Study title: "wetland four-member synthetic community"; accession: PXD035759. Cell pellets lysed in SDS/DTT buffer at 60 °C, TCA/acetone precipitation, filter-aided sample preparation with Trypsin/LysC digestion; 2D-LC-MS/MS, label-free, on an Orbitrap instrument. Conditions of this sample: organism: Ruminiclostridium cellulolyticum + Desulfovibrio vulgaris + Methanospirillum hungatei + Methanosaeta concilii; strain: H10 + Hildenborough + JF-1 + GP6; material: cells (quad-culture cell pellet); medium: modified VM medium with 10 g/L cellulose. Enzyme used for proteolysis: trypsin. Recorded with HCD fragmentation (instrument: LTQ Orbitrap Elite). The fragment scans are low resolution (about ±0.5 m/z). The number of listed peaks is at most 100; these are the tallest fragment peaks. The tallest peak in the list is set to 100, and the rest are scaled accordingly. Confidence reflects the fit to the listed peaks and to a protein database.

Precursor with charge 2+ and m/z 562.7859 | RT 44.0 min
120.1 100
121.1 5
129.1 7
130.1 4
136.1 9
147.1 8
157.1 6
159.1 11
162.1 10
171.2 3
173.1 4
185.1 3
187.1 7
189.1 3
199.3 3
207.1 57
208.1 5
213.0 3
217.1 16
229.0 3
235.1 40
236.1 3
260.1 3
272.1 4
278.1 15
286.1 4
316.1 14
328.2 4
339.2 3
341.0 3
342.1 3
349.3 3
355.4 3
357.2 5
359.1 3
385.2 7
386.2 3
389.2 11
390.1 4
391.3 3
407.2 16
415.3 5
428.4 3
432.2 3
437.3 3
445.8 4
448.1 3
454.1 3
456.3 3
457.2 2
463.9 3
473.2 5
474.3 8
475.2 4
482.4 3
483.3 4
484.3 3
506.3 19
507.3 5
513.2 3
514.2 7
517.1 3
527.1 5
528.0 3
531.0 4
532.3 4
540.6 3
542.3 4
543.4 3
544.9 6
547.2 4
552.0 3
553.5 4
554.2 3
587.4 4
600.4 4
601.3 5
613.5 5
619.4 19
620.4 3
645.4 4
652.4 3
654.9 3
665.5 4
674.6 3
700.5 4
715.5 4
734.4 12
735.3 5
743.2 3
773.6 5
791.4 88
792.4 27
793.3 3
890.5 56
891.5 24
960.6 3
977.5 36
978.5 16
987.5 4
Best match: FSVGDIVEMK
Match confidence: 99%
Modified residues: none; Error: -1.0 ppm; Intensity explained: 53%; Cleavages seen: 7 of 9; Organism: Ruminiclostridium cellulolyticum; Neutral mass: 1123.557 Da
Ion assignments:
- 147.1: y1 +K
- 278.1: y2 +M
- 407.2: y3 +E
- 734.4: y6 +DIV
- 791.4: y7 +G
- 890.5: y8 +V
- 977.5: y9 +S
- 235.1: b2 +FS
- 978.5: b9
- 389.2: y3-H2O
- 217.1: b2-H2O
- 316.1: b3-H2O
- 700.5: b7-H2O
- 207.1: a2
- 506.3: y4 or b5
- 619.4: y5 or b6
- 735.3: y6 M+1
- 792.4: y7 M+1
- 891.5: y8 M+1